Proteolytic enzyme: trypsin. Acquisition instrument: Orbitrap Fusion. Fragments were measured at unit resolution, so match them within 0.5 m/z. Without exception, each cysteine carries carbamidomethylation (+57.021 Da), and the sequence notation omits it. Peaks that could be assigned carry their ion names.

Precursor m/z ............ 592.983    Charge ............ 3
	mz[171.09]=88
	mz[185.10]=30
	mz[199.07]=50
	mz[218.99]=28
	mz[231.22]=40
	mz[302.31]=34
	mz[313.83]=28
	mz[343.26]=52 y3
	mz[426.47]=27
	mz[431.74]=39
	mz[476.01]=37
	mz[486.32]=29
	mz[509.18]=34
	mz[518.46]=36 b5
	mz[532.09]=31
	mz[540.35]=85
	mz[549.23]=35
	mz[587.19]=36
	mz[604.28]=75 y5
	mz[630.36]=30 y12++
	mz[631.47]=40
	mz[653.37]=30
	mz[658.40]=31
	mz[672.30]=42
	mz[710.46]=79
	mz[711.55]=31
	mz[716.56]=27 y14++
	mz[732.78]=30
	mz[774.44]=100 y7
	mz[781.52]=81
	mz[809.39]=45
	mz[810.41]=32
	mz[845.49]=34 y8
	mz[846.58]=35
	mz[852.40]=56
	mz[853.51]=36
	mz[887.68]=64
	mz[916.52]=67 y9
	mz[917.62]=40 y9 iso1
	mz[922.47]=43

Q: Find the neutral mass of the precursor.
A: The m/z less the proton mass (1.00728), all multiplied by 3, is 1775.927 Da.

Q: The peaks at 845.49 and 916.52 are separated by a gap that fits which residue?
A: The spacing comes out at 71.03. That corresponds to alanine (A), residue mass 71.04.

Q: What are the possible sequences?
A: VVFATETLAAGINM[Oxidation]PAR
Estimated confidence: secure

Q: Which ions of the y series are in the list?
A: y3, y5, y7, y8, y9, y12 and y14.

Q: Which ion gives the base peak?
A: The peak at m/z 774.44 is assigned to y7, which represents the last 7 residues (GINMPAR), charge 1+.

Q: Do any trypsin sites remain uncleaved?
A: No missed sites.

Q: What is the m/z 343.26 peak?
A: Ion: y3. m/z: 343.26. Corresponds to the last 3 residues (PAR), charge 1+.